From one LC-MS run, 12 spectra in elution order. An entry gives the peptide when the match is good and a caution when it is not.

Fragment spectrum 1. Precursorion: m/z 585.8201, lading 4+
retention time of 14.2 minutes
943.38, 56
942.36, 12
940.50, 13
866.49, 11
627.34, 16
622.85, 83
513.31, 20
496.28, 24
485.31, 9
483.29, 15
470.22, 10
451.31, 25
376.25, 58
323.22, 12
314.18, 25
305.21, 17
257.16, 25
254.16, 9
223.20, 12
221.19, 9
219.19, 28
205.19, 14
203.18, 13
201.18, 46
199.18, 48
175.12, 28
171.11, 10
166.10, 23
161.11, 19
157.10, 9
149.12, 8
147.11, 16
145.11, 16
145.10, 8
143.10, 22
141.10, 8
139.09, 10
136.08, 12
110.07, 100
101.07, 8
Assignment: (itraq8)-AHNPTGVDPRPEQWK(itraq8)
Confidence: medium, 65%
Peak identities:
m/z 101.07: imm(Q)
m/z 110.07: imm(H)
m/z 157.10: int(GV)
m/z 254.16: int(PR)
m/z 257.16: b2++
m/z 314.18: b3++
m/z 376.25: b1
m/z 451.31: y1
m/z 470.22: int(PTGVD)
m/z 485.31: a2
m/z 496.28: y5++
m/z 513.31: b2
m/z 622.85: y7++
m/z 627.34: b3

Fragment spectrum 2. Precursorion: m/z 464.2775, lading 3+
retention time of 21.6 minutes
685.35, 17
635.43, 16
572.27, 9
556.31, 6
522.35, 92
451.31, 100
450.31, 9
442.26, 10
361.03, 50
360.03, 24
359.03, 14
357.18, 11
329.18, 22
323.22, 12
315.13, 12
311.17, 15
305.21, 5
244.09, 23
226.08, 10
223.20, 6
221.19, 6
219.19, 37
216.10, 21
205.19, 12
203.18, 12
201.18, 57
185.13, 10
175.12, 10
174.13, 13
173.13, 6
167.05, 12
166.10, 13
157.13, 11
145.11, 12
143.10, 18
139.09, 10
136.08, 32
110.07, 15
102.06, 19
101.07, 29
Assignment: LSQLNEALAK(itraq8)
Confidence: high, 99%
Peak identities:
m/z 101.07: imm(Q)
m/z 102.06: imm(E)
m/z 173.13: a2
m/z 311.17: b3-H2O
m/z 315.13: int(NEA)
m/z 329.18: b3
m/z 357.18: int(LNE)
m/z 442.26: b4
m/z 451.31: y1
m/z 522.35: y2
m/z 556.31: b5
m/z 635.43: y3
m/z 685.35: b6

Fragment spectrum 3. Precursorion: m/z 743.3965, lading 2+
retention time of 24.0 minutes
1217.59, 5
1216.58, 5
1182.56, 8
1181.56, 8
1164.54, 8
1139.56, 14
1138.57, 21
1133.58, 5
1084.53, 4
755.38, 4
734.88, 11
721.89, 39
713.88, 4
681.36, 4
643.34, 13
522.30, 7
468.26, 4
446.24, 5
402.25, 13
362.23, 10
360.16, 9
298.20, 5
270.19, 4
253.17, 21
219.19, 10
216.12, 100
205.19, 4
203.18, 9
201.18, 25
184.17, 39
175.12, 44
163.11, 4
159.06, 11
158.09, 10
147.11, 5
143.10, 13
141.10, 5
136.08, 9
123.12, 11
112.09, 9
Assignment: IRPC(cam)IDTIDNLR
Confidence: low, 60%
Peak identities:
m/z 112.09: imm(R-NH3)
m/z 158.09: y1-NH3
m/z 175.12: y1
m/z 253.17: b2-NH3
m/z 270.19: b2
m/z 402.25: y3
m/z 734.88: precursor-NH3++
m/z 755.38: b6
m/z 1084.53: b9
m/z 1181.56: b10-NH3
m/z 1182.56: b10-NH3 isotope
m/z 1216.58: y10
m/z 1217.59: y10 isotope

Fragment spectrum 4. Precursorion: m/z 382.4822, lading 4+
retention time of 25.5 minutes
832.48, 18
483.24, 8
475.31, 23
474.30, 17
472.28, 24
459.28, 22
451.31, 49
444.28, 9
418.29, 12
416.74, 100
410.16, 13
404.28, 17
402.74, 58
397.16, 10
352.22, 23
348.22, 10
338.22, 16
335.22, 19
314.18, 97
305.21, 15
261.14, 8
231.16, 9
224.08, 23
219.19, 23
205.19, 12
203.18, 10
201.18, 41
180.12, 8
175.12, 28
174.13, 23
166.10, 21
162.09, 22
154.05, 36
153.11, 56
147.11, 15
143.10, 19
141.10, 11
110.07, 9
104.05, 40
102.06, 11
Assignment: (itraq8)-RLEEIMK(itraq8)
Confidence: low, 45%
Peak identities:
m/z 102.06: imm(E)
m/z 104.05: imm(M)
m/z 231.16: b1++
m/z 305.21: tag ion
m/z 348.22: y3++
m/z 352.22: b3++
m/z 416.74: b4++
m/z 451.31: y1
m/z 832.48: b4

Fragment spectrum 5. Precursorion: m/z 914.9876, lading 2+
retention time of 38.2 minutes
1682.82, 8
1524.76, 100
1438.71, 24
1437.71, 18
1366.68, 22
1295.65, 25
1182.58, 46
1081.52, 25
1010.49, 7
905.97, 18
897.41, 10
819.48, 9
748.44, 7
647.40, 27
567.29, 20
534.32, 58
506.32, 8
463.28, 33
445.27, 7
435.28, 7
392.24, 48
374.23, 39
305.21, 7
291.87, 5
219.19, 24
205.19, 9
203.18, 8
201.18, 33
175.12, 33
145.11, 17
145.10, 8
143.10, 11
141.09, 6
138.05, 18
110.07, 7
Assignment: (itraq8)-SAAITALNSESSFAR
Confidence: high, 99%
Peak identities:
m/z 175.12: y1
m/z 305.21: tag ion
m/z 392.24: b1
m/z 435.28: a2
m/z 445.27: b2-H2O
m/z 463.28: b2
m/z 506.32: a3
m/z 534.32: b3
m/z 567.29: y5
m/z 647.40: b4
m/z 748.44: b5
m/z 819.48: b6
m/z 897.41: y8
m/z 905.97: precursor-H2O++
m/z 1010.49: y9
m/z 1081.52: y10
m/z 1182.58: y11
m/z 1295.65: y12
m/z 1366.68: y13
m/z 1437.71: y14
m/z 1438.71: y14 isotope

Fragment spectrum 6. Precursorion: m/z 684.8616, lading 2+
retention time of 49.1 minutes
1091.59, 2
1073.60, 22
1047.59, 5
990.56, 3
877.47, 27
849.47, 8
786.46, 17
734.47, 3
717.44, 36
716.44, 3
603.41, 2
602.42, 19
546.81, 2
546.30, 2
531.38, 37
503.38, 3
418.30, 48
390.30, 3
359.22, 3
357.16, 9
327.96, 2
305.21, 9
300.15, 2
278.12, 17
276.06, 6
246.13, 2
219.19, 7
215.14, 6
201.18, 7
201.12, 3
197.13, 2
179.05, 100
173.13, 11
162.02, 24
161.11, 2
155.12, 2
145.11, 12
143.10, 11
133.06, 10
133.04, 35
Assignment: (itraq8)-LLADC(cam)ITVC(cam)
Confidence: high, 99%
Peak identities:
m/z 133.04: imm(C(cam))
m/z 173.13: int(TV-CO)
m/z 179.05: y1
m/z 197.13: int(IT-H2O)
m/z 201.12: int(TV)
m/z 215.14: int(IT)
m/z 276.06: int(DC(cam))
m/z 278.12: y2
m/z 300.15: int(LAD)
m/z 305.21: tag ion
m/z 390.30: a1
m/z 418.30: b1
m/z 503.38: a2
m/z 531.38: b2
m/z 602.42: b3
m/z 717.44: b4
m/z 849.47: a5
m/z 877.47: b5
m/z 990.56: b6
m/z 1073.60: b7-H2O
m/z 1091.59: b7

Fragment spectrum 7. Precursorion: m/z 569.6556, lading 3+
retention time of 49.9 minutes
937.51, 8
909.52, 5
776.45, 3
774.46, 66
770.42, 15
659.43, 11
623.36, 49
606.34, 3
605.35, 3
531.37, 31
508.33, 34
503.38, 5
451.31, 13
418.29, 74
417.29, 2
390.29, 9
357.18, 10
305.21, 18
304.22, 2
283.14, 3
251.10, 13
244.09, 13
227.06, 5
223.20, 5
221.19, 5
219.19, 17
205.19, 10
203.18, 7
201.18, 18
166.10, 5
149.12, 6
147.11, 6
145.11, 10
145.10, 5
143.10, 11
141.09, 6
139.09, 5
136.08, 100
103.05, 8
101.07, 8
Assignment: (itraq8)-LLQDYFN(deam)GK(itraq8)
Confidence: fairly high, 90%
Peak identities:
m/z 101.07: imm(Q)
m/z 136.08: imm(Y)
m/z 244.09: int(QD)
m/z 305.21: tag ion
m/z 390.29: a1
m/z 418.29: b1
m/z 451.31: y1
m/z 503.38: a2
m/z 508.33: y2
m/z 531.37: b2
m/z 605.35: y3-H2O
m/z 606.34: y3-NH3
m/z 623.36: y3
m/z 659.43: b3
m/z 770.42: y4
m/z 774.46: b4
m/z 909.52: a5
m/z 937.51: b5

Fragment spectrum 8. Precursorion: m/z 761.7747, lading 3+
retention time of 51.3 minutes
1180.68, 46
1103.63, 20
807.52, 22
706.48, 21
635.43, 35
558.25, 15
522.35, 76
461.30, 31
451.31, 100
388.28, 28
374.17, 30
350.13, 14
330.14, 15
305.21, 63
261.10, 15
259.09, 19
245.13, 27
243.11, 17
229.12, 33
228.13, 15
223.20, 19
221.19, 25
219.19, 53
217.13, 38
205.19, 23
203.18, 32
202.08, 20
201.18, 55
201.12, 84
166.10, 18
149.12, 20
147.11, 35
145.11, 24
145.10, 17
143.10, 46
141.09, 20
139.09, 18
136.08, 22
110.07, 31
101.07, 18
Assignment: DLSNQLK(itraq8)PFETALAK(itraq8)
Confidence: high, 99%
Peak identities:
m/z 101.07: imm(Q)
m/z 201.12: a2
m/z 229.12: b2
m/z 305.21: tag ion
m/z 330.14: int(SNQ)
m/z 374.17: int(PFE)
m/z 451.31: y1
m/z 522.35: y2
m/z 558.25: b5
m/z 635.43: y3
m/z 706.48: y4
m/z 807.52: y5
m/z 1103.63: b7
m/z 1180.68: y8

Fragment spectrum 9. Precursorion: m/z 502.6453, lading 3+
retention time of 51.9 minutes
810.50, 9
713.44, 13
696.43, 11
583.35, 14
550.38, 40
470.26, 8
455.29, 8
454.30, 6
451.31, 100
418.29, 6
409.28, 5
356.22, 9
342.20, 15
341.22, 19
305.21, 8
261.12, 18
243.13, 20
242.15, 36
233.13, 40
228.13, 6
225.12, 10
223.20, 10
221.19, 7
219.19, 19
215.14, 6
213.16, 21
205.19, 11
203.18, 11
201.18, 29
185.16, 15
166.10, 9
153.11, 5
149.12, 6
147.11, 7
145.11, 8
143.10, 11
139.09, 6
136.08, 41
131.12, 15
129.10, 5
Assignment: LQVLELPYVK(itraq8)
Confidence: high, 99%
Peak identities:
m/z 136.08: imm(Y)
m/z 185.16: int(VL-CO)
m/z 213.16: int(VL)
m/z 215.14: int(LE-CO)
m/z 225.12: b2-NH3
m/z 228.13: int(QV)
m/z 233.13: int(PY-CO)
m/z 242.15: b2
m/z 243.13: int(LE)
m/z 261.12: int(PY)
m/z 341.22: b3
m/z 356.22: int(LEL)
m/z 451.31: y1
m/z 454.30: b4
m/z 455.29: int(VLEL)
m/z 470.26: int(QVLE)
m/z 550.38: y2
m/z 583.35: b5
m/z 696.43: b6
m/z 713.44: y3
m/z 810.50: y4

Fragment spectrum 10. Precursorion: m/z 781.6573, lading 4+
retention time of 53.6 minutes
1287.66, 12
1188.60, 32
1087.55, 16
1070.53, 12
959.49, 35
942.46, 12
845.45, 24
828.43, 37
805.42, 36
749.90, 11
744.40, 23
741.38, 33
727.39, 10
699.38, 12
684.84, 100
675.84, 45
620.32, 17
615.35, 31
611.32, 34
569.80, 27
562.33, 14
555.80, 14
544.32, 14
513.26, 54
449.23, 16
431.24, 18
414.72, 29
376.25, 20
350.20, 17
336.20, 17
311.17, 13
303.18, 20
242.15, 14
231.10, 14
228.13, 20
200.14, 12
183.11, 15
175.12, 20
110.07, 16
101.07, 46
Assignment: (itraq8)-AWHES(-h2o)QITEIQVQVTQNTEALQGAR
Confidence: fairly high, 90%
Peak identities:
m/z 101.07: imm(Q)
m/z 110.07: imm(H)
m/z 175.12: y1
m/z 200.14: int(QV-CO)
m/z 228.13: int(QV)
m/z 231.10: int(TE)
m/z 242.15: int(QI)
m/z 303.18: y3
m/z 311.17: int(S(-h2o)QI)
m/z 350.20: b3++
m/z 376.25: b1
m/z 414.72: b4++
m/z 431.24: y4
m/z 449.23: b5++
m/z 513.26: b6++
m/z 544.32: y5
m/z 562.33: b2
m/z 569.80: b7++
m/z 611.32: b8-H2O++
m/z 615.35: y6
m/z 620.32: b8++
m/z 675.84: b9-H2O++
m/z 684.84: b9++
m/z 699.38: b3
m/z 741.38: b10++
m/z 744.40: y7
m/z 805.42: b11++
m/z 828.43: b4
m/z 845.45: y8
m/z 942.46: y9-NH3
m/z 959.49: y9
m/z 1070.53: y10-NH3
m/z 1087.55: y10
m/z 1188.60: y11
m/z 1287.66: y12

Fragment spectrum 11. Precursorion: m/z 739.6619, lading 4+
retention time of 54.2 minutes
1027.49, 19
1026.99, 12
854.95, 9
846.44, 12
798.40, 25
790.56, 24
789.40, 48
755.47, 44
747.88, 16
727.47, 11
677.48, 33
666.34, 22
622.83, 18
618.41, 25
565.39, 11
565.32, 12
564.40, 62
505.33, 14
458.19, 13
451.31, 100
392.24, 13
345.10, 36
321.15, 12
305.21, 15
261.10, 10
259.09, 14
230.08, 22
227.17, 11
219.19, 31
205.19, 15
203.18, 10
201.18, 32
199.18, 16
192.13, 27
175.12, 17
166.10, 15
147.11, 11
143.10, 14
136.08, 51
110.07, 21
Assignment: (itraq8)-SIIHPNYN(deam)SYTINNDILLIK(itraq8) picked at isotope +1
Confidence: low, 60%
Other candidates: (itraq8)-SIIHPN(deam)YNSYTINNDILLIK(itraq8) picked at isotope +1 [very low, 30%]
Peak identities, assuming the first:
m/z 110.07: imm(H)
m/z 136.08: imm(Y)
m/z 199.18: int(II-CO)
m/z 227.17: int(II)
m/z 230.08: int(ND)
m/z 305.21: tag ion
m/z 392.24: b1
m/z 451.31: y1
m/z 505.33: b2
m/z 564.40: y2
m/z 565.32: b7++
m/z 618.41: b3
m/z 622.83: b8++
m/z 666.34: b9++
m/z 677.48: y3
m/z 727.47: a4
m/z 747.88: b10++
m/z 755.47: b4
m/z 789.40: b11-H2O++
m/z 790.56: y4
m/z 798.40: b11++
m/z 854.95: b12++

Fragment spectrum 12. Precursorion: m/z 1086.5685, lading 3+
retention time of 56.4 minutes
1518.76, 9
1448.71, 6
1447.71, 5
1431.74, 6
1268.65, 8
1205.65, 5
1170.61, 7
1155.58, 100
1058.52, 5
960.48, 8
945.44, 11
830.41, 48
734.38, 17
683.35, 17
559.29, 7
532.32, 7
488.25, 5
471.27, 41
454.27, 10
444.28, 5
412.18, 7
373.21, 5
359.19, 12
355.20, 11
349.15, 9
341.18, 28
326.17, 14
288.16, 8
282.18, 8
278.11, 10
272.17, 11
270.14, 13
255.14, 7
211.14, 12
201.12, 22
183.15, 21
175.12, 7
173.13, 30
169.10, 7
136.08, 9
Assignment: TVSALPALIHSDPEPIYNAIPLDFPDAQPR
Confidence: fairly high, 90%
Peak identities:
m/z 136.08: imm(Y)
m/z 169.10: int(PA)
m/z 173.13: a2
m/z 175.12: y1
m/z 183.15: int(LP-CO)
m/z 201.12: b2
m/z 211.14: int(LP)
m/z 255.14: y2-NH3
m/z 270.14: b3-H2O
m/z 272.17: y2
m/z 278.11: int(YN)
m/z 282.18: int(ALP)
m/z 288.16: b3
m/z 326.17: int(PLD)
m/z 341.18: b4-H2O
m/z 349.15: int(YNA)
m/z 359.19: b4
m/z 412.18: int(PDAQ)
m/z 454.27: b5-H2O
m/z 471.27: y4
m/z 488.25: int(PIYN)
m/z 532.32: int(PALIH)
m/z 683.35: y6
m/z 830.41: y7
m/z 945.44: y8
m/z 1058.52: y9
m/z 1155.58: y10
m/z 1205.65: b12
m/z 1268.65: y11
m/z 1431.74: b14

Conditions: Species sampled: Ctenopharyngodon idella. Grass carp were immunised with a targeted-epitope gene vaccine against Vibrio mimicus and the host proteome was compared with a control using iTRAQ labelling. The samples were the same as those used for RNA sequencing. The proteins underwent trypsin digestion. Instrument of acquisition: Q Exactive.